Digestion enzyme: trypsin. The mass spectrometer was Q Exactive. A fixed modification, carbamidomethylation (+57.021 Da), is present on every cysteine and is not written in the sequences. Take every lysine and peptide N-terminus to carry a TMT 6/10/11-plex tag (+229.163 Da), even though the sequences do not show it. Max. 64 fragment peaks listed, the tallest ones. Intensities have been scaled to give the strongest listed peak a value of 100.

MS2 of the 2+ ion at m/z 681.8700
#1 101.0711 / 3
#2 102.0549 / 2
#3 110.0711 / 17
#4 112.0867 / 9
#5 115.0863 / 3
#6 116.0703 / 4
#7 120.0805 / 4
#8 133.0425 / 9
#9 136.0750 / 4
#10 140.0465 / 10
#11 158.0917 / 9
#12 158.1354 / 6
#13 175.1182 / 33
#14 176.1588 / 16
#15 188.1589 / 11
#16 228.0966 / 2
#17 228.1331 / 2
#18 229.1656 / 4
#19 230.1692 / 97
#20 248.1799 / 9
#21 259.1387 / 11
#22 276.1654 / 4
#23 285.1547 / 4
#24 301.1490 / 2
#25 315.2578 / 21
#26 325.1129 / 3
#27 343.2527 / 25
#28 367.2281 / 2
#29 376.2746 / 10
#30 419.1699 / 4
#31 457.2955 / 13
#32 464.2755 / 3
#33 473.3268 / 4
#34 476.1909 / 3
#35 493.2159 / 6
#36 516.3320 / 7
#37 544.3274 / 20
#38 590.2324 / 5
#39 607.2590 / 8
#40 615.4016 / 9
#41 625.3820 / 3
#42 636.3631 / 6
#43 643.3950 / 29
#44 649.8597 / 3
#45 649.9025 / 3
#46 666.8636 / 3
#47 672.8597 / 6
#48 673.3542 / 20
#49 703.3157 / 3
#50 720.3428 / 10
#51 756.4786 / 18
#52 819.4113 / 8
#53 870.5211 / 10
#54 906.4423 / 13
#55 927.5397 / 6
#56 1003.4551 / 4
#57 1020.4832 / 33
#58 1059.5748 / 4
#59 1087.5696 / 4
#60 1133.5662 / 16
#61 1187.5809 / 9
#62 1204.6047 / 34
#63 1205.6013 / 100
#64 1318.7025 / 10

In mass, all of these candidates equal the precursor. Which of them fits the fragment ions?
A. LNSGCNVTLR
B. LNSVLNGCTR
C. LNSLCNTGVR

Option: B; peptide: LNSVLNGCTR. Per candidate, the matched b and y ions number 7 for A, 16 for B and 7 for C.

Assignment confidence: very high
Assigned peaks:
ion	m/z
y1	175.1182
y2	276.1654
y4	493.2159
y5	607.2590
y6	720.3428
y7	819.4113
y8	906.4423
y9	1020.4832
b1	343.2527
b2	457.2955
b3	544.3274
b4	643.3950
b5	756.4786
b6	870.5211
b7	927.5397
b8	1087.5696
y1-NH3	158.0917
y2-NH3	259.1387
y3-NH3	419.1699
y4-NH3	476.1909
y5-NH3	590.2324
y6-NH3	703.3157
y9-NH3	1003.4551
b4-H2O	625.3820
a1	315.2578
a3	516.3320
a4	615.4016
a8	1059.5748
parent-H2O^2+	672.8597
parent-NH3^2+	673.3542
internal-LN	228.1331
internal-LNG	285.1547
internal-NSV	301.1490
R-NH3 immonium	112.0867
C(cam) immonium	133.0425
cleaved tag	230.1692